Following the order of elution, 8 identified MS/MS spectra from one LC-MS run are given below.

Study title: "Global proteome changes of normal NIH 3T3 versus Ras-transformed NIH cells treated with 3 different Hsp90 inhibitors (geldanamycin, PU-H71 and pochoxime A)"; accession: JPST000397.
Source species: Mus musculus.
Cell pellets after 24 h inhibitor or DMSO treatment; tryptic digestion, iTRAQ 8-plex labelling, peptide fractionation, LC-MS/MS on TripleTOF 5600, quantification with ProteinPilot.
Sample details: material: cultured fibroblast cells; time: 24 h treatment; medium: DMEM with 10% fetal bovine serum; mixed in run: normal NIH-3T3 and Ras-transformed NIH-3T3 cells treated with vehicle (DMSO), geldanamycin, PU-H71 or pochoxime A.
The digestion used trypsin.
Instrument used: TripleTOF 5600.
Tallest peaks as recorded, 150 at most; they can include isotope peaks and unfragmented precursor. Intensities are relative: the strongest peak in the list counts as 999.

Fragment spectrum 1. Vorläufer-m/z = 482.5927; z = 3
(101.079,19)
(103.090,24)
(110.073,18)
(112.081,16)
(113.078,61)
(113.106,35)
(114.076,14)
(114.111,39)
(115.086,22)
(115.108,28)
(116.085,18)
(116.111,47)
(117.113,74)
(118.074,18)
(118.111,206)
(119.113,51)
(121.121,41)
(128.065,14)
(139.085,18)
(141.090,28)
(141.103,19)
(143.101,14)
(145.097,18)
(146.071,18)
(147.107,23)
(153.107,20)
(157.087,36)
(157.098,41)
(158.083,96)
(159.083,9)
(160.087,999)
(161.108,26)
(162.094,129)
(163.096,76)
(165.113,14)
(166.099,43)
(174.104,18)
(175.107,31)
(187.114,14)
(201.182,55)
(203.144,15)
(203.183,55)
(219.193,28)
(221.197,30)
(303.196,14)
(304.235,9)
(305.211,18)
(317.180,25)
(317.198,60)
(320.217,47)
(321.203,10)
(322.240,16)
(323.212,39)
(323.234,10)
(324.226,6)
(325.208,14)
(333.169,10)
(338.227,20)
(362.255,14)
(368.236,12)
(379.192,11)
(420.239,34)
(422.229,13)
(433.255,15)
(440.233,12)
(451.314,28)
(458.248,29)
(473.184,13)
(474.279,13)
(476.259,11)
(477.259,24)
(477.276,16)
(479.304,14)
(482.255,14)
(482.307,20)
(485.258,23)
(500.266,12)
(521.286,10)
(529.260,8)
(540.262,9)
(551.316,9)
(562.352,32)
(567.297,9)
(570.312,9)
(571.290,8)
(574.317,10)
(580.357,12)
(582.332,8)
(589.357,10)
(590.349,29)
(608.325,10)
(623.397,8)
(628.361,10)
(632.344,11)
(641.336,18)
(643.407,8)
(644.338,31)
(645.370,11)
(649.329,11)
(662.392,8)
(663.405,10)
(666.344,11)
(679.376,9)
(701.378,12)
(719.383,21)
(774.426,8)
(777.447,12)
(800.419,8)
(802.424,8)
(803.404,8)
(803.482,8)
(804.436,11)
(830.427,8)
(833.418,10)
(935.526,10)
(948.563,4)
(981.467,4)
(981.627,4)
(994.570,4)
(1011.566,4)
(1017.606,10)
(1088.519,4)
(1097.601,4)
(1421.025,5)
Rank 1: (itraq8)-DGLEM(ox)EK(itraq8) - fairly high
Modified residues: an iTRAQ 8-plex tag on the N-terminus, oxidation on M5 and an iTRAQ 8-plex tag on K7
Matched intensity: 21%
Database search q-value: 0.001
Residues the ladder does not order: none
Fragment assignments:
118.111 reporter ion
117.113 reporter ion
119.113 reporter ion
116.111 reporter ion
121.121 reporter ion
114.111 reporter ion
113.106 reporter ion
420.239 b1+
562.352 a3+
590.349 b3+
115.108 reporter ion
451.314 y1+
477.259 b2+
485.258 y5++
719.383 b4+
305.211 tag ion
580.357 y2+
701.378 b4-H2O+
476.259 y5-H2O++
802.424 b5-CH4SO+

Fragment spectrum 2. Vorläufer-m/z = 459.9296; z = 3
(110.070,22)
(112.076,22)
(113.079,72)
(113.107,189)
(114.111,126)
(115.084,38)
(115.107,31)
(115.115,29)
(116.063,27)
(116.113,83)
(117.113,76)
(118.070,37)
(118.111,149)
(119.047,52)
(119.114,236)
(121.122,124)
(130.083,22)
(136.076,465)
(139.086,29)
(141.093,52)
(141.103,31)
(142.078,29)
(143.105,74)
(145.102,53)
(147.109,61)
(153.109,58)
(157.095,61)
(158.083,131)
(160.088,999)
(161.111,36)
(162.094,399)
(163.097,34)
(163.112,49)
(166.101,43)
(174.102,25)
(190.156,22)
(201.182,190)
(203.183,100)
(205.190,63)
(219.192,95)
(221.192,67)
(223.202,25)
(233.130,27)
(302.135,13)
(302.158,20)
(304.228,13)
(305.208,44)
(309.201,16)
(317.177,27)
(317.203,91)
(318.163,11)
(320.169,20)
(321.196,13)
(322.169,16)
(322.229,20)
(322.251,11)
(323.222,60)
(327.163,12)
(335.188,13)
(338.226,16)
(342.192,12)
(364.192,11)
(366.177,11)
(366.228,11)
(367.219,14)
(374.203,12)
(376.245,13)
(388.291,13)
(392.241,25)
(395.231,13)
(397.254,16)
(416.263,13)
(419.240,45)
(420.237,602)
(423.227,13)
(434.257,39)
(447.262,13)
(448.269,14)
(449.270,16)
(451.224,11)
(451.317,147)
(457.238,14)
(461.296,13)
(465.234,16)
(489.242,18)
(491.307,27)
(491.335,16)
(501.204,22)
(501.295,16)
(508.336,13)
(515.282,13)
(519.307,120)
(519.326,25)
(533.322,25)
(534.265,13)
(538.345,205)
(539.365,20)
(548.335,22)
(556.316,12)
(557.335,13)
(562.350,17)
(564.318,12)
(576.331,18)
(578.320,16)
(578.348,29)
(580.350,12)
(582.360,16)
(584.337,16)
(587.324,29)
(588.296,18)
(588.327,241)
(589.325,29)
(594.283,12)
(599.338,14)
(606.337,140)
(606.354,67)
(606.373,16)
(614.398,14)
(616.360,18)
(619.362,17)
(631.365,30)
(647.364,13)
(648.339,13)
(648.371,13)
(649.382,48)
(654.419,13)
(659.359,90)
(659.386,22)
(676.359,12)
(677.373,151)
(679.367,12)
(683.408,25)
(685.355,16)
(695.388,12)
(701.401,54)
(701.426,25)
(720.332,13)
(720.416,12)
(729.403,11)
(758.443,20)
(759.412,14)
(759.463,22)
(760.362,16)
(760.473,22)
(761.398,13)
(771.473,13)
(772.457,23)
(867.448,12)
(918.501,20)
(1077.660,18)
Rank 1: (itraq8)-DVSAYSK(itraq8) - high
Modified residues: an iTRAQ 8-plex tag on the N-terminus and an iTRAQ 8-plex tag on K7
Matched intensity: 42%
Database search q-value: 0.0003
Residues the ladder does not order: none
Fragment assignments:
420.237 b1+
136.076 immonium Y
588.327 b3-H2O+
119.114 reporter ion
538.345 y2+
113.107 reporter ion
677.373 b4+
118.111 reporter ion
451.317 y1+
606.337 b3+
114.111 reporter ion
121.122 reporter ion
519.307 b2+
659.359 b4-H2O+
116.113 reporter ion
117.113 reporter ion
649.382 a4+
115.107 reporter ion
589.325 b3-H2O+ M+1
115.115 reporter ion
578.348 a3+
491.307 a2+
392.241 a1+
683.408 y3-H2O+
772.457 y4+
501.295 b2-H2O+

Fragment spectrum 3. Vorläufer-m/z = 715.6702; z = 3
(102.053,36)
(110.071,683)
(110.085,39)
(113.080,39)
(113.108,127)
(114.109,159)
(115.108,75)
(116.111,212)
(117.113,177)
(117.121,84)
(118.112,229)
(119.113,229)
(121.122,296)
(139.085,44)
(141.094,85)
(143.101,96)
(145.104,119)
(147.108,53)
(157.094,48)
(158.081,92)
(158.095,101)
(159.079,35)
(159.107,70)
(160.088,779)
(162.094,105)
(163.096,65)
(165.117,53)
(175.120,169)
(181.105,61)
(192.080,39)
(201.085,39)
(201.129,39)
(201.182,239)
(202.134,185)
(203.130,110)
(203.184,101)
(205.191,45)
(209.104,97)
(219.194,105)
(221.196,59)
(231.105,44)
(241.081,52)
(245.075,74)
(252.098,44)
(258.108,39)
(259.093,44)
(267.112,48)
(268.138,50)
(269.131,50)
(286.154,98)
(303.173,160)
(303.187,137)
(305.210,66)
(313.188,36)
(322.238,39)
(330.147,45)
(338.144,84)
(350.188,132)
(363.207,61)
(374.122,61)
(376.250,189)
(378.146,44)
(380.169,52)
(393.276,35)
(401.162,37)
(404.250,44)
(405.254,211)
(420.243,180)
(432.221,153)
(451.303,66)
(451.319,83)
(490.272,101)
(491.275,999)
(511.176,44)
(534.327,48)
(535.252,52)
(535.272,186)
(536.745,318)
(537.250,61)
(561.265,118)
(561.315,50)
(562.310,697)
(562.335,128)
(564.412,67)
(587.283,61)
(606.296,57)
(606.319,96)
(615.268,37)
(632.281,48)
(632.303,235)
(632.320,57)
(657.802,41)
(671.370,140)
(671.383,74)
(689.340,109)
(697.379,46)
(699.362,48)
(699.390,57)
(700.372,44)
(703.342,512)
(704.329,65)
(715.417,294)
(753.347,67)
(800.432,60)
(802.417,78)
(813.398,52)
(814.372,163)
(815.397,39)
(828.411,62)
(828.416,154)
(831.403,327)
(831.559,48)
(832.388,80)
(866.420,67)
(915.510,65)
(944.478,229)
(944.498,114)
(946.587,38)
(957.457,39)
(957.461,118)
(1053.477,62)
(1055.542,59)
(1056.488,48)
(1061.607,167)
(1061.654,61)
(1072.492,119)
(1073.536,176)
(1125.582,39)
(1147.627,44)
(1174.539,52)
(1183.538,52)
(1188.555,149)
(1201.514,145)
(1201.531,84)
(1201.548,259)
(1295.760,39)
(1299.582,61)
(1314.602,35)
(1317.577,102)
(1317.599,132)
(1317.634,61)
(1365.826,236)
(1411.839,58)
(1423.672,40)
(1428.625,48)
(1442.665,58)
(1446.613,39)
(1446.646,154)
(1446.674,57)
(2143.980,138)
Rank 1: (itraq8)-ADAHEEDELQAAEEQR - high
Modified residues: an iTRAQ 8-plex tag on the N-terminus
Matched intensity: 53%
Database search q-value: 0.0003
Residues the ladder does not order: none
Fragment assignments:
491.275 b2+
562.310 b3+
110.071 immonium H
703.342 y6+
831.403 y7+
536.745 b7++
121.122 reporter ion
632.303 y5+
119.113 reporter ion
944.478 y8+
118.112 reporter ion
116.111 reporter ion
376.250 b1+
117.113 reporter ion
1073.536 y9+
175.120 y1+
814.372 y7-NH3+
303.173 y2+
114.109 reporter ion
828.416 b5+
1446.646 y12+
432.221 y3+
1188.555 y10+
1317.599 y11+
350.188 b4++
113.108 reporter ion
1072.492 b7+
561.265 y4+
957.461 b6+
158.095 y1-NH3+
286.154 y2-NH3+
209.104 internal-AH
338.144 internal-AHE
1201.531 b8+
117.121 reporter ion
115.108 reporter ion
671.383 a4+
374.122 internal-EED
537.250 b7++ M+1
1299.582 y11-H2O+
1442.665 b10+
1183.538 b8-H2O+
241.081 internal-EE-H2O
813.398 y7-H2O+
267.112 internal-HE
534.327 a3+
699.362 b4+
1056.488 y9-NH3+
1428.625 y12-H2O+
259.093 internal-EE
511.176 internal-HEED
700.372 b4+ M+1
657.802 b9++
258.108 internal-EQ
615.268 y5-NH3+
313.188 internal-LQA
1314.602 b9+

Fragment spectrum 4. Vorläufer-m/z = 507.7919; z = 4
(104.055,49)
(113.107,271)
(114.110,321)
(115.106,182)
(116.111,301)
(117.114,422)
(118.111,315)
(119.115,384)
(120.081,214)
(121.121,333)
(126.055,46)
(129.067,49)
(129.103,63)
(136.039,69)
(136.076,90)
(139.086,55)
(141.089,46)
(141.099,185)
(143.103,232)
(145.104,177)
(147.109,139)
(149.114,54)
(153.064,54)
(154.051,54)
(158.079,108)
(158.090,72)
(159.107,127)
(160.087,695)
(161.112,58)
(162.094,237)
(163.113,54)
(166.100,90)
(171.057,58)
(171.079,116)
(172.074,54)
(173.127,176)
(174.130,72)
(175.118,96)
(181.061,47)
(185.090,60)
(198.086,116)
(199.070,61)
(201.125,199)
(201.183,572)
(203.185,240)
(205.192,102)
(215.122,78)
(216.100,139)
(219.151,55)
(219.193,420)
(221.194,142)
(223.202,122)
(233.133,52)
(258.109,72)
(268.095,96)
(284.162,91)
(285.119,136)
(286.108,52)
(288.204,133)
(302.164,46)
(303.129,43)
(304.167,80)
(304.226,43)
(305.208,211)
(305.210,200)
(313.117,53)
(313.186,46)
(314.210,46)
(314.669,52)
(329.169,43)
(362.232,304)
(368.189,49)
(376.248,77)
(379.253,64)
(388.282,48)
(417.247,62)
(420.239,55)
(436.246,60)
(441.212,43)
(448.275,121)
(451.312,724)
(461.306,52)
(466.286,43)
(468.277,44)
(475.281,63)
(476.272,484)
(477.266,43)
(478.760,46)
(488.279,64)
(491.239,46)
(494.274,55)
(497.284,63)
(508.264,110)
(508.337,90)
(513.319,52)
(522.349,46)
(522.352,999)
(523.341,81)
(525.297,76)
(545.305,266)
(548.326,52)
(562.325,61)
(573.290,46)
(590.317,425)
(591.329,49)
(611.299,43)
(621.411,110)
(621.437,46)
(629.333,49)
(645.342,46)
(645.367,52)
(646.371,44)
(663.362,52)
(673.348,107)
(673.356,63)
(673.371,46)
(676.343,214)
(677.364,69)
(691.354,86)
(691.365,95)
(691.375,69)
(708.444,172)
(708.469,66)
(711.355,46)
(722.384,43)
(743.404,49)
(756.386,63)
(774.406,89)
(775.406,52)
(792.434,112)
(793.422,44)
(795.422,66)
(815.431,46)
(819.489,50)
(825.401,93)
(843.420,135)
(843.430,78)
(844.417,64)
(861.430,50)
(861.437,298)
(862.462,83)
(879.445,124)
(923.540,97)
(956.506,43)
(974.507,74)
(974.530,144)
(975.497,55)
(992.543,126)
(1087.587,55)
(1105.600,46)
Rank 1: (itraq8)-GNNTTSLLSQSVAK(itraq8) - high
Modified residues: an iTRAQ 8-plex tag on the N-terminus and an iTRAQ 8-plex tag on K14
Matched intensity: 41%
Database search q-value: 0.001
Residues the ladder does not order: T5-S6, S9-Q10
Fragment assignments:
522.352 y2+
451.312 y1+
476.272 b2+
590.317 b3+
117.114 reporter ion
119.115 reporter ion
121.121 reporter ion
114.110 reporter ion
118.111 reporter ion
362.232 b1+
116.111 reporter ion
861.437 b6-H2O+
113.107 reporter ion
305.210 tag ion
115.106 reporter ion
708.444 y4+
974.530 b7-H2O+
285.119 internal-SQS-H2O
992.543 b7+
879.445 b6+
448.275 a2+
621.411 y3+
923.540 y6+
691.365 b4+
774.406 b5-H2O+
673.356 b4-H2O+
562.325 a3+
975.497 b7-NH3+
1087.587 b8-H2O+
775.406 b5-H2O+ M+1
819.489 y5-NH3+
573.290 b3-NH3+
1105.600 b8+
303.129 internal-SQS

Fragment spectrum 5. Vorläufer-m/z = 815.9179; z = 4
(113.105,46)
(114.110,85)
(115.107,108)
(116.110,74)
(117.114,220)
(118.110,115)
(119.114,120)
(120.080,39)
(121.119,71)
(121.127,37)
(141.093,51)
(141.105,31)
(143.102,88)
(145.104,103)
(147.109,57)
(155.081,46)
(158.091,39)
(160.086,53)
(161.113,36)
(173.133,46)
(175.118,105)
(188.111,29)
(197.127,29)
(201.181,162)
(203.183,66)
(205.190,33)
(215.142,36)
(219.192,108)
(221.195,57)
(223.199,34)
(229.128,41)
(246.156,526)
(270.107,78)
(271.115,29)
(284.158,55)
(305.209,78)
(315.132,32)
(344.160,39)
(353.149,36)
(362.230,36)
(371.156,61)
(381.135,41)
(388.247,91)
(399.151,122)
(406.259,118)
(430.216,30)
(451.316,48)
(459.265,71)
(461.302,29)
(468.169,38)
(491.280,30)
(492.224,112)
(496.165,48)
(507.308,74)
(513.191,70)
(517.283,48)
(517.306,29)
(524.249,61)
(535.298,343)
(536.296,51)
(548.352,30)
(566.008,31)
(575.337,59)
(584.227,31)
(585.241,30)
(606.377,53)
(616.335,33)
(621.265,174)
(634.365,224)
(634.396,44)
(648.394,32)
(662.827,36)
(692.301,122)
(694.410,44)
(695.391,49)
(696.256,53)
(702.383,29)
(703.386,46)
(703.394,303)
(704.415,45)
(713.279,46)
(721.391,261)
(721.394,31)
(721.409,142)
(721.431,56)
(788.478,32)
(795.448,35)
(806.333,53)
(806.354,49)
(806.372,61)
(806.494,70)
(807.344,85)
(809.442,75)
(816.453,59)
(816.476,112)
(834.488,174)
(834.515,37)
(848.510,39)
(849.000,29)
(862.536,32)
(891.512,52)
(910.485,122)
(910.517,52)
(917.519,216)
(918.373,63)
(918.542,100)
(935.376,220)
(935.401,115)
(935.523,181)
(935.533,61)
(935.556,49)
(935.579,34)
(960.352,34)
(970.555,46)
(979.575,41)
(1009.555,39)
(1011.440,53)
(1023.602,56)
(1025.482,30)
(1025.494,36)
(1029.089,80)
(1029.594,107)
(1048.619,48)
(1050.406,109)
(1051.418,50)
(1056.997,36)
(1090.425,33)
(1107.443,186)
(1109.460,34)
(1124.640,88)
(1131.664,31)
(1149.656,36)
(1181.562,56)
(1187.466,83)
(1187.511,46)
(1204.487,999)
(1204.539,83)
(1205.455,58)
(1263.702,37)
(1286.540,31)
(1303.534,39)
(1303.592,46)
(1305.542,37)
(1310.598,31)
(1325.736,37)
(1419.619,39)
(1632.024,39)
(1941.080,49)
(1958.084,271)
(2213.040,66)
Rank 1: (itraq8)-TEVSLTLTNK(itraq8)FDVPGDENAEMDAR - high
Modified residues: an iTRAQ 8-plex tag on the N-terminus and an iTRAQ 8-plex tag on K10
Matched intensity: 58%
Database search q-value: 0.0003
Residues the ladder does not order: F11-D12, M21-D22
Fragment assignments:
1204.487 y11+
246.156 y2+
535.298 b2+
703.394 b4-H2O+
1958.084 b12+
634.365 b3+
117.114 reporter ion
917.519 b6-H2O+
1107.443 y10+
621.265 y5+
834.488 b5+
721.409 b4+
399.151 internal-PGDE
692.301 y6+
119.114 reporter ion
406.259 b1+
118.110 reporter ion
935.401 y8+
492.224 y4+
1050.406 y9+
115.107 reporter ion
1029.594 b13++ M+1
175.118 y1+
114.110 reporter ion
1187.466 y11-NH3+
1029.089 b13++
270.107 internal-PGD
305.209 tag ion
809.442 internal-NK(itraq8)FD
507.308 a2+
116.110 reporter ion
121.119 reporter ion
513.191 internal-PGDEN
806.494 a5+
2213.040 y17+
918.373 y8-NH3+
935.533 b6+
606.377 a3+
1051.418 y9+ M+1
806.354 y7+
1941.080 b12-NH3+
517.283 b2-H2O+
1048.619 b7+
113.105 reporter ion
155.081 internal-PG
970.555 b12-H2O++
229.128 y2-NH3+
979.575 b12++
344.160 y3-NH3+
158.091 y1-NH3+
848.510 b10++
1303.534 y12+
1263.702 b9+
1149.656 b8+
1090.425 y10-NH3+
648.394 internal-TNK(itraq8)
584.227 internal-PGDENA
1286.540 y12-NH3+
1131.664 b8-H2O+
197.127 internal-VP

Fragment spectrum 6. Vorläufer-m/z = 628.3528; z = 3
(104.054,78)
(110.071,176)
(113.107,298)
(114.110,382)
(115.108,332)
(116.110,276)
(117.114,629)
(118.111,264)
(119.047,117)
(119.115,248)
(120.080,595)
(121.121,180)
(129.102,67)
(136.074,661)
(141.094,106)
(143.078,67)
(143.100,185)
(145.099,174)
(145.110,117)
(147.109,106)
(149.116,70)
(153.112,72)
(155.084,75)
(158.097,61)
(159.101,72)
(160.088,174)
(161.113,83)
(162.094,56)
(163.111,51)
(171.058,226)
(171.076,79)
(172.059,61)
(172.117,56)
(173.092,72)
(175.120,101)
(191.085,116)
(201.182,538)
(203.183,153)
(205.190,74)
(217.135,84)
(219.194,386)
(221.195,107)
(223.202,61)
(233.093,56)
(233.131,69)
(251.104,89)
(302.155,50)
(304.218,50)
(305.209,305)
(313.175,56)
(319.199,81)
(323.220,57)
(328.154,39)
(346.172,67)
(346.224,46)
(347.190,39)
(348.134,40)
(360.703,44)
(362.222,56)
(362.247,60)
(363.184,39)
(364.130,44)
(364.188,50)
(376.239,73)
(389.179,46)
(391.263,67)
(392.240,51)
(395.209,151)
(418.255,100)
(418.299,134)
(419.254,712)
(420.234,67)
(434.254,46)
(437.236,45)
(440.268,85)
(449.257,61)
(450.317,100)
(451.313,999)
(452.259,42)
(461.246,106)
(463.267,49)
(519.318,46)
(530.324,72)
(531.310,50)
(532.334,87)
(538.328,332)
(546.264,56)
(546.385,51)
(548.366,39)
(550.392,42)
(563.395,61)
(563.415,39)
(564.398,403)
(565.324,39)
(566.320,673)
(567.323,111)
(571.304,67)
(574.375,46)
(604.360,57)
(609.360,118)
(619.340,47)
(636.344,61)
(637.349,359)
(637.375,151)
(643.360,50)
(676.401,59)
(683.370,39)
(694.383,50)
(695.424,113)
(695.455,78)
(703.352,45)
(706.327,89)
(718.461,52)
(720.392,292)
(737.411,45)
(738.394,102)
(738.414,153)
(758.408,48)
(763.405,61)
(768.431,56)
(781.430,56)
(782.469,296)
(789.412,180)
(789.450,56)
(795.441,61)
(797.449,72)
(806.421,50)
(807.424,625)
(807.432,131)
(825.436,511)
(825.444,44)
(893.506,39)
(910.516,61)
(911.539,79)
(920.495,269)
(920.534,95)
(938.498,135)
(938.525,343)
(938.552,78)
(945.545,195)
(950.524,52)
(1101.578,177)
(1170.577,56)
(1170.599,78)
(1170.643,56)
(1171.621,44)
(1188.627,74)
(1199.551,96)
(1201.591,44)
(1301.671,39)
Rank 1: (itraq8)-NFATSLYSMIK(itraq8) - high
Modified residues: an iTRAQ 8-plex tag on the N-terminus and an iTRAQ 8-plex tag on K11
Matched intensity: 50%
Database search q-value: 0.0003
Residues the ladder does not order: none
Fragment assignments:
451.313 y1+
419.254 b1+
566.320 b2+
136.074 immonium Y
117.114 reporter ion
825.436 b5+
564.398 y2+
114.110 reporter ion
637.349 b3+
938.525 b6+
115.108 reporter ion
538.328 a2+
305.209 tag ion
113.107 reporter ion
782.469 y4+
720.392 b4-H2O+
116.110 reporter ion
920.495 b6-H2O+
118.111 reporter ion
119.115 reporter ion
945.545 y5+
121.121 reporter ion
1101.578 b7+
738.414 b4+
807.432 b5-H2O+
609.360 a3+
567.323 b2+ M+1
1170.599 b8-H2O+
104.054 immonium M
695.455 y3+
1188.627 b8+
173.092 internal-AT
391.263 a1+
546.385 y2-H2O+
619.340 b3-H2O+

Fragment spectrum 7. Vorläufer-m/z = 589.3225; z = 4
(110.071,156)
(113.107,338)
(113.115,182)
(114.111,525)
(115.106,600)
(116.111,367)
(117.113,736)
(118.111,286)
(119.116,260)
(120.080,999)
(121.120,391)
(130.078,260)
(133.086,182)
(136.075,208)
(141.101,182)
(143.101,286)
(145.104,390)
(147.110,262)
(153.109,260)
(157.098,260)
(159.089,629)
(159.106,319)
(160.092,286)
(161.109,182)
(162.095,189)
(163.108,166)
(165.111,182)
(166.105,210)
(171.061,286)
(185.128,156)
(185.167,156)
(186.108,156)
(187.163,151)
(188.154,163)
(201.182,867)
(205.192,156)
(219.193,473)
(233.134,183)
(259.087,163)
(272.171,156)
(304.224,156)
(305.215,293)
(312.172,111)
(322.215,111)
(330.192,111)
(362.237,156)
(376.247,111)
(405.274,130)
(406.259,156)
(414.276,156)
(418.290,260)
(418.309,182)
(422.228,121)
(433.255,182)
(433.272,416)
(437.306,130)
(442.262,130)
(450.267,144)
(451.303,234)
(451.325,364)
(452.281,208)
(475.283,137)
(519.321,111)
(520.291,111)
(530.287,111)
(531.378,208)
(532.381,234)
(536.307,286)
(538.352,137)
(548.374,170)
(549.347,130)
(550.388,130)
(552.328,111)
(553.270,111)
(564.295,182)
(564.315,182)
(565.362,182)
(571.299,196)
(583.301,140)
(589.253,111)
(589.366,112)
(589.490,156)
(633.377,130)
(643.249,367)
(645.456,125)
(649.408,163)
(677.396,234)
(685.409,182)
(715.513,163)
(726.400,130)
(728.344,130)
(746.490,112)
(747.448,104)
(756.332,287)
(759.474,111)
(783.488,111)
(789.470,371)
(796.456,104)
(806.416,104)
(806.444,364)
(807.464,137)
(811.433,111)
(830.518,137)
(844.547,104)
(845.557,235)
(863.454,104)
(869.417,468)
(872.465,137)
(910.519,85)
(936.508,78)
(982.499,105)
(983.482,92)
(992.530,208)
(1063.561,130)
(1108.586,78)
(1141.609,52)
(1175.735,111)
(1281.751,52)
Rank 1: (itraq8)-QMIEWALGGFQPSGPK(itraq8) - high
Modified residues: an iTRAQ 8-plex tag on the N-terminus and an iTRAQ 8-plex tag on K16
Matched intensity: 28%
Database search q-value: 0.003
Residues the ladder does not order: L7-Q11, P12-G14
Fragment assignments:
117.113 reporter ion
115.106 reporter ion
114.111 reporter ion
433.272 b1+
121.120 reporter ion
789.470 y5+
116.111 reporter ion
451.325 y1+
806.444 b4+
113.107 reporter ion
305.215 tag ion
118.111 reporter ion
536.307 a2+
119.116 reporter ion
677.396 b3+
992.530 b5+
113.115 reporter ion
564.315 b2+
548.374 y2+
649.408 a3+
450.267 y6-H2O++
1063.561 b6+
405.274 a1+

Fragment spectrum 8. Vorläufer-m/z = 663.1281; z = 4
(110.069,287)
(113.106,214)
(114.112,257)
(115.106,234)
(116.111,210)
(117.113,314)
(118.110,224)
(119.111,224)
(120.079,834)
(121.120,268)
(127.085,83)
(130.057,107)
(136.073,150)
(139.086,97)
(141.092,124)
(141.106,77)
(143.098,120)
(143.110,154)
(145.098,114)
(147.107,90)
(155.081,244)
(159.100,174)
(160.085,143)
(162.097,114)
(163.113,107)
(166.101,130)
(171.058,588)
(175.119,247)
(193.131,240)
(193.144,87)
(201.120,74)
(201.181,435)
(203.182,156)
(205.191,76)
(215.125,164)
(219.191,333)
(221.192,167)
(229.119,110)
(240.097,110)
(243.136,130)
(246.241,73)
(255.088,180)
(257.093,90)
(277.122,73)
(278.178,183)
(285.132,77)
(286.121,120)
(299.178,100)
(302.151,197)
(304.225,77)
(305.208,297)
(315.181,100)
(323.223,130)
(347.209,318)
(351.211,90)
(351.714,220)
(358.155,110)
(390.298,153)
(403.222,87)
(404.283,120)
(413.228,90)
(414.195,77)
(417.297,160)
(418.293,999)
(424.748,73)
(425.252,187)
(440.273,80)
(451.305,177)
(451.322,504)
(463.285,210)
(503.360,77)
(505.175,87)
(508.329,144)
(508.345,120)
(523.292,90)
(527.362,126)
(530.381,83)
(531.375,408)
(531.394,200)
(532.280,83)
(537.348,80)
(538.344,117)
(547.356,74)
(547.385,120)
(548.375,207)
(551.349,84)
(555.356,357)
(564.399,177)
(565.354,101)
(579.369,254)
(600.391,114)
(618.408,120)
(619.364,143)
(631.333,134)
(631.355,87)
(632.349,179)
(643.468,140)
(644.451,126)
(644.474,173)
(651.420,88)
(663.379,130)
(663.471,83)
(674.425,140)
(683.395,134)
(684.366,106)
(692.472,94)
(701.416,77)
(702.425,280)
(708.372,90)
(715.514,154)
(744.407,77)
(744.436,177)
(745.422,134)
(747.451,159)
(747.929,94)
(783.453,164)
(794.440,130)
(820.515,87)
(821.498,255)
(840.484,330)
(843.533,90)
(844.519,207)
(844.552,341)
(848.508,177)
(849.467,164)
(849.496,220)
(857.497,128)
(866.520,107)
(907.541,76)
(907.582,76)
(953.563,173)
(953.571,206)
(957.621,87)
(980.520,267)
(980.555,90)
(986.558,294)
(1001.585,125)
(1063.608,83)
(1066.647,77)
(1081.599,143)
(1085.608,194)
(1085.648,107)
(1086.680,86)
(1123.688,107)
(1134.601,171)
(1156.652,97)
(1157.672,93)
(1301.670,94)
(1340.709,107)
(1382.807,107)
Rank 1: (itraq8)-LIHDGILGNQQAVELLVEEVR - high
Modified residues: an iTRAQ 8-plex tag on the N-terminus
Matched intensity: 26%
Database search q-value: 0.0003
Residues the ladder does not order: H3-D4, E19-V20
Fragment assignments:
418.293 b1+
531.375 b2+
840.484 b5+
117.113 reporter ion
986.558 y8+
110.069 immonium H
121.120 reporter ion
114.112 reporter ion
175.119 y1+
115.106 reporter ion
118.110 reporter ion
119.111 reporter ion
113.106 reporter ion
116.111 reporter ion
953.571 b6+
1085.608 y9+
744.436 y6+
783.453 b4+
390.298 a1+
619.364 b9++
631.333 y5+
683.395 b10++
857.497 y7+
1001.585 b16-NH3++
1123.688 b8+
1156.652 y10+
403.222 y3+
532.280 y4+
1066.647 b7+